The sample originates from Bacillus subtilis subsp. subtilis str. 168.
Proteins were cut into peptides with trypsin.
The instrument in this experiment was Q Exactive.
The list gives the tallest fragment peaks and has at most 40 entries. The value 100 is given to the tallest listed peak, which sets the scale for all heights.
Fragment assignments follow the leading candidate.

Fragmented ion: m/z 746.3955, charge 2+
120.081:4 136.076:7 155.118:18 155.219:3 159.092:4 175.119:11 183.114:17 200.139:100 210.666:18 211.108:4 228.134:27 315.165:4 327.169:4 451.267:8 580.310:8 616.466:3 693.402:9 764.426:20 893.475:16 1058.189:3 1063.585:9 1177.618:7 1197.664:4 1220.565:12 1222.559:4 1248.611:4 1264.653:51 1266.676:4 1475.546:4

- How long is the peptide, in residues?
  It has 13 residues.

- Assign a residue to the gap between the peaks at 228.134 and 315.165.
  The gap amounts to 87.031; the matching residue is serine (S) at residue mass 87.032.

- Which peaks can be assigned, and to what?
  immonium Y: 136.08
y1: 175.12
a2: 200.14
b2-NH3: 211.11
b2: 228.13
b3: 315.17
y3: 451.27
y4: 580.31
y5: 693.40
y6: 764.43
y7: 893.48
y9: 1063.59
y10: 1177.62
y11: 1264.65

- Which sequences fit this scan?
  NISNGLEAIQ[Deamidated]YLR, 99%

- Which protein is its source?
  2-oxoglutarate dehydrogenase E1 component (odhA, P23129), residues 135 to 147.

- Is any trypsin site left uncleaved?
  Zero missed sites.

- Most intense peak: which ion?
  m/z: 200.139 | Ion: a2 | Description: the first 2 residues (NI), charge 1+, minus CO

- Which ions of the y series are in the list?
  y1, y3, y4, y5, y6, y7, y9, y10 and y11.